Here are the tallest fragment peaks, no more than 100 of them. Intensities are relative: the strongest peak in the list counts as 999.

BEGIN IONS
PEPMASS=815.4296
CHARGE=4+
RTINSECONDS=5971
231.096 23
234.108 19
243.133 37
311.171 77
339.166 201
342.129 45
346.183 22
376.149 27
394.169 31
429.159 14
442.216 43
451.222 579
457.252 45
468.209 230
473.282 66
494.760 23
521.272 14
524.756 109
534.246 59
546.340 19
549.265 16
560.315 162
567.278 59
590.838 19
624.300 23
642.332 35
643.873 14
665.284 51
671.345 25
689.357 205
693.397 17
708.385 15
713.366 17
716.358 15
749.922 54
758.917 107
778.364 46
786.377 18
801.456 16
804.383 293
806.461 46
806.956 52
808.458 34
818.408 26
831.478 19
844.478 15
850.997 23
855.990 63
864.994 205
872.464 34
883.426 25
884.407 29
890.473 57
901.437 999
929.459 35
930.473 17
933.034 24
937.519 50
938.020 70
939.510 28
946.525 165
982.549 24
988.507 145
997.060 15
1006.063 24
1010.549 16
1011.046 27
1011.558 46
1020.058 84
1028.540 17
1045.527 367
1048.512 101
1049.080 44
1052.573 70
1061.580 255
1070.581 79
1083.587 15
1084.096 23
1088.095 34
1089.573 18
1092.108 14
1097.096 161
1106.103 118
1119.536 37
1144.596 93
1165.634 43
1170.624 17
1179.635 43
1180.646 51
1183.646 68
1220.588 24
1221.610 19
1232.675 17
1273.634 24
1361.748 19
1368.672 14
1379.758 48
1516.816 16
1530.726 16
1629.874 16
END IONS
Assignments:
473.28 y4
560.32 y5 +S
689.36 y6 +E
804.38 y7 +D
901.44 y8 +P
451.22 y8(2+)
1048.51 y9 +F
524.76 y9(2+)
1119.54 y10 +A
1220.59 y11 +T
1530.73 y13 +YF
231.10 b2 +ET
890.47 b7
1183.65 b10 +PPV
1379.76 b12 +PV
1516.82 b13 +H
758.92 b13(2+)
864.99 b15(2+) +LV
946.53 b16(2+) +Y
1020.06 b17(2+) +F
1070.58 b18(2+) +T
1106.10 b19(2+) +A
1179.64 b20(2+) +F
671.35 y6-H2O
786.38 y7-H2O
883.43 y8-H2O
884.41 y8-NH3
442.22 y8-H2O(2+)
376.15 b3-H2O
716.36 b6-H2O
872.46 b7-H2O
1165.63 b10-H2O
1361.75 b12-H2O
806.46 b14-H2O(2+)
855.99 b15-H2O(2+)
937.52 b16-H2O(2+)
938.02 b16-NH3(2+)
1011.05 b17-H2O(2+)
1061.58 b18-H2O(2+)
1097.10 b19-H2O(2+)
1170.62 b20-H2O(2+)
342.13 internal PDE
429.16 internal PDES
546.34 internal PVHLV
806.96 b14-H2O(2+) isotope
Best match: ETYLNLRPPVPVHLVYFTAFPDESGQIR [confident, 99%]
Mods: none | Formula: C152H228N38O42 | Precursor mass error: +0.6 ppm | Explained intensity: 66% | Bond coverage: 15 of 27 | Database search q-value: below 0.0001 | Measured neutral mass: 3257.689 Da | Order not fixed by the main ion series: E1-T2, Y3-R7, P8-V10, P11-V12, L14-V15, G25-R28

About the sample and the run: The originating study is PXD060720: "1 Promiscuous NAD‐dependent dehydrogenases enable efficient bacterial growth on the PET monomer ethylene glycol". Taxonomy: Paracoccus denitrificans SD1. Proteolysis: trypsin. Spectra from Orbitrap Exploris 480, fragmentation method HCD.